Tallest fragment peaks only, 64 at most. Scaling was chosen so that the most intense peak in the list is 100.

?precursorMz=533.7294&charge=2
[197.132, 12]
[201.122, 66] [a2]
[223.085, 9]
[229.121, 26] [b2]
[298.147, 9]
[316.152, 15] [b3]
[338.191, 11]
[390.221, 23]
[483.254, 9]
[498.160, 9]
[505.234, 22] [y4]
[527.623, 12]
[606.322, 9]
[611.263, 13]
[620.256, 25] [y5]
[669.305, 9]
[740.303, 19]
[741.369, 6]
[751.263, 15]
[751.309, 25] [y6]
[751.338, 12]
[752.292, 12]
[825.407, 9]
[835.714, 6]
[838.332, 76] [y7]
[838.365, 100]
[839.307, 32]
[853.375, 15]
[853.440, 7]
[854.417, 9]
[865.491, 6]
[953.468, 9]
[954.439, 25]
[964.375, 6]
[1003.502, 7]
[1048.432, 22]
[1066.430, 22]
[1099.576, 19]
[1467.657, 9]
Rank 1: DLSMDDWGK
Chance of being right: 0.99
Other possibilities: nothing close
Calculated monoisotopic mass: 1065.4437 Da; Error: +0.5 ppm; Explained intensity: 34%; Backbone bonds with an ion: 4 of 8; From protein: Malate dehydrogenase (D915_004345, A0A2H1CF15); Location: 300-308

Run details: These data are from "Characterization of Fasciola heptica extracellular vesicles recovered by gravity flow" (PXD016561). The sample was obtained from Fasciola hepatica. Sample conditions: material: extracellular vesicles from excretory-secretory products; time: adult stage, 5 h culture; extract: gravity flow dialysis isolation. Proteolysis was carried out with trypsin.